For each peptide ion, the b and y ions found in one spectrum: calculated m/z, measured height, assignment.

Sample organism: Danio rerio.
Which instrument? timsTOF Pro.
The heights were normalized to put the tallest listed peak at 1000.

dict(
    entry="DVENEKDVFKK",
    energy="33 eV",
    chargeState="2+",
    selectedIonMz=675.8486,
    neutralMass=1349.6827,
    peak_list={215.103: (406, "b2"), 275.208: (1000, "y2"), 344.145: (859, "b3"), 422.276: (625, "y3"), 458.188: (391, "b4"), 521.345: (594, "y4"), 587.231: (641, "b5"), 636.372: (359, "y5"), 715.326: (891, "b6"), 764.466: (312, "y6"), 830.353: (344, "b7"), 893.509: (359, "y7"), 929.421: (344, "b8"), 1007.552: (188, "y8"), 1076.490: (594, "b9"), 1136.595: (672, "y9"), 1204.584: (359, "b10")}
)

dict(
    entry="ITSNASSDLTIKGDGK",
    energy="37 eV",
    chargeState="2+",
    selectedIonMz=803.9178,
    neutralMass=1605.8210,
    peak_list={204.134: (1000, "y2"), 215.139: (551, "b2"), 319.161: (236, "y3"), 376.183: (663, "y4"), 487.251: (348, "b5"), 504.278: (427, "y5"), 574.283: (157, "b6"), 617.362: (326, "y6"), 661.315: (449, "b7"), 718.409: (135, "y7"), 1033.552: (270, "y10"), 1120.584: (652, "y11"), 1288.674: (112, "b13"), 1305.664: (112, "y13")}
)

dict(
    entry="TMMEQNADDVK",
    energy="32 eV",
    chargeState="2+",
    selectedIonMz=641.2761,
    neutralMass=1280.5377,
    peak_list={233.095: (761, "b2"), 246.181: (212, "y2"), 361.208: (1000, "y3"), 364.136: (376, "b3"), 476.235: (491, "y4"), 493.179: (372, "b4"), 547.272: (650, "y5"), 621.237: (292, "b5"), 661.315: (407, "y6"), 735.280: (208, "b6"), 789.374: (783, "y7"), 918.416: (478, "y8"), 1036.371: (150, "b9"), 1049.457: (412, "y9"), 1180.497: (203, "y10")}
)

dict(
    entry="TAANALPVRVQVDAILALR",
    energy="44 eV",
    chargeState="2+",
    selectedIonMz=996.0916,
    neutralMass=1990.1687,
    peak_list={288.203: (164, "y2"), 358.172: (75, "b4"), 429.209: (151, "b5"), 472.324: (158, "y4"), 542.293: (308, "b6"), 585.408: (185, "y5"), 656.445: (555, "y6"), 771.472: (62, "y7"), 870.541: (253, "y8"), 894.516: (294, "b9"), 998.599: (1000, "y9"), 1220.711: (294, "b12"), 1335.738: (185, "b13")}
)

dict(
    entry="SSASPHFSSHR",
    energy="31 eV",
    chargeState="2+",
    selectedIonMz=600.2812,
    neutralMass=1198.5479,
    peak_list={246.108: (311, "b3"), 312.178: (261, "y2"), 333.140: (139, "b4"), 399.210: (206, "y3"), 486.242: (956, "y4"), 567.252: (483, "b6"), 633.310: (1000, "y5"), 714.321: (61, "b7"), 770.369: (589, "y6"), 801.353: (56, "b8"), 867.422: (972, "y7"), 954.454: (211, "y8"), 1025.443: (139, "b10"), 1025.491: (61, "y9"), 1112.523: (144, "y10")}
)

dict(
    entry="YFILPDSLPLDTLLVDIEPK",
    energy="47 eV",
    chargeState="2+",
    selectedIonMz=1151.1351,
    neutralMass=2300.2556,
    peak_list={244.166: (110, "y2"), 311.139: (524, "b2"), 373.208: (138, "y3"), 424.223: (1000, "b3"), 486.292: (80, "y4"), 537.307: (336, "b4"), 601.319: (82, "y5"), 634.360: (56, "b5"), 700.388: (99, "y6"), 749.387: (24, "b6"), 813.472: (101, "y7"), 836.419: (52, "b7"), 926.556: (75, "y8"), 949.503: (157, "b8"), 1027.603: (52, "y9"), 1142.630: (43, "y10"), 1274.667: (88, "b11"), 1352.767: (45, "y12"), 1375.714: (47, "b12"), 1465.851: (24, "y13"), 1552.883: (19, "y14")}
)